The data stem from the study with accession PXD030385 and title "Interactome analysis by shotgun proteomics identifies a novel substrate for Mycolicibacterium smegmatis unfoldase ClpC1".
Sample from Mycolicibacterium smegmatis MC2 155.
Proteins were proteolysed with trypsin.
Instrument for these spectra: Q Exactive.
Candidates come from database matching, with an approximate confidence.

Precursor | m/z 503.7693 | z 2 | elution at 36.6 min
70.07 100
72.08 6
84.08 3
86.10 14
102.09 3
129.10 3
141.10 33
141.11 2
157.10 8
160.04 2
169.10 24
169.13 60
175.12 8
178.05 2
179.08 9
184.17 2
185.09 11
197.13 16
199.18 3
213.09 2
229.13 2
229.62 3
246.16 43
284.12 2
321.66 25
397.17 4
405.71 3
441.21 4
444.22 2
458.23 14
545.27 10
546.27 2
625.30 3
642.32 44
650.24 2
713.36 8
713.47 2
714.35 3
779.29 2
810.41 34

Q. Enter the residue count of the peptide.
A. The peptide has 10 residues.

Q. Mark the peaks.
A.
- 175.12: y1 +R
- 246.16: y2 +A
- 458.23: y4 +PD
- 545.27: y5 +S
- 642.32: y6 +P
- 321.66: y6²⁺
- 713.36: y7 +A
- 810.41: y8 +P
- 405.71: y8²⁺
- 197.13: b2 +PV
- 229.13: y2-NH3
- 441.21: y4-NH3
- 625.30: y6-NH3
- 169.13: a2
- 141.10: int(PA-CO)
- 157.10: int(PS-CO)
- 169.10: int(PA)
- 185.09: int(PS)
- 213.09: int(PD)
- 284.12: int(PDA)
- 397.17: int(PSPD)
- 70.07: immonium P
- 72.08: immonium V

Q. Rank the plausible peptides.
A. PVPAPSPDAR
Match confidence: confident
Alternative assignments: none in contention

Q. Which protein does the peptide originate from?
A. NADP-dependent 3-hydroxy acid dehydrogenase YdfG (MSMEI_4605, I7GCS8), residues 2 to 11.

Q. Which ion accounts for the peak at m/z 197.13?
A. The peak at m/z 197.13 is assigned to b2, which represents the first 2 residues (PV), charge 1+.

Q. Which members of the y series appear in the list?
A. y1, y2, y4, y5, y6, y7 and y8.

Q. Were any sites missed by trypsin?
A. Count: 0.